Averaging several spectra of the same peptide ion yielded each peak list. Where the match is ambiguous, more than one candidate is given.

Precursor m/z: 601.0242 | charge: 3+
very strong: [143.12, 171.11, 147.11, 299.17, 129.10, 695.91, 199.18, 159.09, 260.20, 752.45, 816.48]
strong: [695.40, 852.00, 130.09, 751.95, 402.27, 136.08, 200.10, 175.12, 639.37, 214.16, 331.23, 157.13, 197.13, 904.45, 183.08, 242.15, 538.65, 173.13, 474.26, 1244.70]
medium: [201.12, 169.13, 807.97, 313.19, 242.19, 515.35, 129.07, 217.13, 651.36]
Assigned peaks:
| m/z | ion |
|---|---|
| 129.10 | y1-H2O |
| 130.09 | y1-NH3 |
| 136.08 | immonium Y |
| 143.12 | a2 |
| 147.11 | y1 |
| 171.11 | b2 |
| 200.10 | internal AQ |
| 214.16 | internal QI-CO |
| 242.15 | internal QI |
| 242.19 | y2-H2O |
| 260.20 | y2 |
| 299.17 | b3 |
| 313.19 | internal AQI |
| 331.23 | y3 |
| 402.27 | y4 |
| 515.35 | y5 |
| 695.40 | y12^2 |
| 695.91 | y12^2 M+1 |
| 751.95 | y13^2 |
| 752.45 | y13^2 M+1 |
Candidate: VAQIIAEREYLIAALK
Est. probability: 99%
PTMs: none | Calculated mass: 1800.0509 Da | Intensity explained: 65% | Bond coverage: 8 of 15 | Source protein: Histidinol-phosphate aminotransferase (hisC, P06986) | Location: 269-284

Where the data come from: Species sampled: Escherichia coli. Method used for fragmentation: HCD.